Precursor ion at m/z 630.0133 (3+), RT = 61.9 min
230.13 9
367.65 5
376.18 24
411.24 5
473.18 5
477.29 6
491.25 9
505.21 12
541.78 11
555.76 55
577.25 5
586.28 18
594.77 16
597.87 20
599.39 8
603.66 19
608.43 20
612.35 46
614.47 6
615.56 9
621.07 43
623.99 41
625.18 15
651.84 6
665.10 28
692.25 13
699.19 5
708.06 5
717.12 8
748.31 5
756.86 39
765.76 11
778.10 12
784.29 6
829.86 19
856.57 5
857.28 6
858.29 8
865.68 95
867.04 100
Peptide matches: {"[TMT6plex]-K[TMT6plex]FSC[Carbamidomethyl]EIC[Carbamidomethyl]EK[TMT6plex]": "99%"}
Modifications: a TMT 6/10/11-plex tag on the N-terminus, a TMT 6/10/11-plex tag on K1, carbamidomethylation on C4, carbamidomethylation on C7 and a TMT 6/10/11-plex tag on K9
Calculated monoisotopic mass: 1887.0203 Da
Precursor mass error: -1.2 ppm
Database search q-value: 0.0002
Protein: Zinc finger and BTB domain containing 47 (Zbtb47, E9PZ11)
Position in protein: 530-538
Protein's organism: Mus musculus
Neutral mass: 1887.018 Da
Assignments:
y1	376.18
y2	505.21
y3	665.10
y4	778.10
b2++	367.65
b3++	411.24
b4++	491.25
b5++	555.76
b6++	612.35
b7++	692.25
b8++	756.86
b6-NH3++ or b6-H2O++	603.66
p-H2O+++	623.99

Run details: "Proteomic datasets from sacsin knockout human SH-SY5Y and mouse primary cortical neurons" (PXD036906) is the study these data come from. Sample species: Mus musculus. enzyme=trypsin. Method used for fragmentation: CID. Expect fragment mass errors of up to 0.5 m/z.